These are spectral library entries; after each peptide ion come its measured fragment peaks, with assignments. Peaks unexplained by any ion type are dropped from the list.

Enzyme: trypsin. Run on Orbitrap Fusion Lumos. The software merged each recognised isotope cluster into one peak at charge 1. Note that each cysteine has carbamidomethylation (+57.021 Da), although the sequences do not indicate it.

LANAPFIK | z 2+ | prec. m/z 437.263
129.102/39 y1-H2O
130.086/37 y1-NH3
147.113/108 y1
157.134/648 a2
185.128/255 b2
186.087/53 AN internal
217.133/72 PF-CO internal
245.128/204 PF internal
260.197/123 y2
283.140/67 NAP internal
299.170/69 b3
358.212/157 PFI internal
407.265/65 y3
429.248/49 APFI internal
430.209/44 NAPF internal
504.318/799 y4
575.354/287 y5
672.373/130 y6-NH3
689.397/920 y6
743.412/94 y7-NH3
760.435/999 y7
Confidence in the match: secure